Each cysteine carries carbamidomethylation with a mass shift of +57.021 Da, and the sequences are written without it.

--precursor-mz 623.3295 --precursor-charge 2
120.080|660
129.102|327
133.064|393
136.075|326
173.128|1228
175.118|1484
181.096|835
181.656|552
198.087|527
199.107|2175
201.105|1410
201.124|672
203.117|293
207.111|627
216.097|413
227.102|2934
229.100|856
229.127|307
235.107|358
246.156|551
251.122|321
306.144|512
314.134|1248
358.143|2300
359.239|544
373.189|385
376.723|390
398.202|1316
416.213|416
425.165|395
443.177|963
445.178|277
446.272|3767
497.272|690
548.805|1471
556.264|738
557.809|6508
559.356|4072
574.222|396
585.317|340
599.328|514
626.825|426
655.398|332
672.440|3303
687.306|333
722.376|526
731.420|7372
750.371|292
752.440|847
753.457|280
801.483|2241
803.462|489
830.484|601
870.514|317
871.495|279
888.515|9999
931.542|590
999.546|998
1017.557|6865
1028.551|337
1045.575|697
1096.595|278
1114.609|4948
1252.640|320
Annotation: 175.118: y(1) +R, 246.156: y(2) +A, 359.239: y(3) +L, 446.272: y(4) +S, 559.356: y(5) +I, 672.440: y(6) +L, 801.483: y(7) +E, 888.515: y(8) +S, 1017.557: y(9) +E, 1114.609: y(10) +P, 557.809: y(10) 2+, 229.100: b(2) +MP, 358.143: b(3) +E, 445.178: b(4) +S, 574.222: b(5) +E, 687.306: b(6) +L, 229.127: y(2)-NH3, 871.495: y(8)-NH3, 999.546: y(9)-H2O, 1096.595: y(10)-H2O, 548.805: y(10)-H2O 2+, 201.105: a(2), 199.107: internal PE-CO, 227.102: internal PE, 314.134: internal PES, 443.177: internal PESE, 556.264: internal PESEL
Leading candidate: MPESELISLAR
How sure: near certain, 99%
Molecular formula: C53H92N14O18S
Calculated mass: 1244.6435 Da
Error: +0.8 ppm
Explained intensity: 70%
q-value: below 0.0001
Observed mass: 1244.644 Da
Probable second peptide in the scan: SLNTVPFQIAR/2 at m/z 623.35, with 201.124: b(2), 416.213: b(4), 731.420: y(6), 830.484: y(7), 1045.575: y(9)

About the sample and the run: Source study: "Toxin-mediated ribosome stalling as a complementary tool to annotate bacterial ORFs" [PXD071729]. The sample is from Mycobacterium tuberculosis H37Rv. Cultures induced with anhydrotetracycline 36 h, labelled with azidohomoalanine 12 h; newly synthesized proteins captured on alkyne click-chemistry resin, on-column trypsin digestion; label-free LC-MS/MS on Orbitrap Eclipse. Protein cleavage by trypsin. The instrument used was Orbitrap Eclipse.